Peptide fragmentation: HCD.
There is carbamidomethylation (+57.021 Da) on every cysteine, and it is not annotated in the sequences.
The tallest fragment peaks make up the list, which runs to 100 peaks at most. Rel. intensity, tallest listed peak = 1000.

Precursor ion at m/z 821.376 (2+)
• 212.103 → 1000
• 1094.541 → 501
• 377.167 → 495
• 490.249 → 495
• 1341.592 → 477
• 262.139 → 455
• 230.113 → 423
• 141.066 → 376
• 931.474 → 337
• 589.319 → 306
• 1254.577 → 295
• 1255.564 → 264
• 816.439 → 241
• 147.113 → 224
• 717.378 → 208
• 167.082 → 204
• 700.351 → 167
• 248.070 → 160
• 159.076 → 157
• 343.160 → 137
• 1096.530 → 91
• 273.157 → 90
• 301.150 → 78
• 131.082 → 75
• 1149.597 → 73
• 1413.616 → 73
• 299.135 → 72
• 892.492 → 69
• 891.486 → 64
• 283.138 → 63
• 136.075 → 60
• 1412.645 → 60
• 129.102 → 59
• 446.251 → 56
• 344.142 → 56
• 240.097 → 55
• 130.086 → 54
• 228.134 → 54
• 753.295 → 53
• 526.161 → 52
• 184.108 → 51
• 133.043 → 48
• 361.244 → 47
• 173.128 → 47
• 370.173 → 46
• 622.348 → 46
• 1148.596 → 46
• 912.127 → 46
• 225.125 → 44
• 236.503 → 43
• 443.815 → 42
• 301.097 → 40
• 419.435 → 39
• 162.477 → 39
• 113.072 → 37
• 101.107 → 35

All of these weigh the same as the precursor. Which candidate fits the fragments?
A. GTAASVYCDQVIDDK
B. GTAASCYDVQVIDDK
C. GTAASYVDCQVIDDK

B; GTAASCYDVQVIDDK.

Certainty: 99%
Ion assignments: 101.107 = imm. K, 129.102 = y1-18, 130.086 = y1-17, 131.082 = a2, 133.043 = imm. C(cam), 136.075 = imm. Y, 141.066 = b2-18, 147.113 = y1, 159.076 = b2, 212.103 = b3-18, 228.134 = int VQ, 230.113 = b3, 248.070 = int SC, 262.139 = y2, 273.157 = a4, 283.138 = b4-18, 301.150 = b4, 343.160 = int DVQ, 344.142 = int IDD, 370.173 = b5-18, 377.167 = y3, 490.249 = y4, 526.161 = int SCYD, 589.319 = y5, 700.351 = y6-17, 717.378 = y6, 816.439 = y7, 931.474 = y8, 1094.541 = y9, 1254.577 = y10, 1341.592 = y11, 1412.645 = y12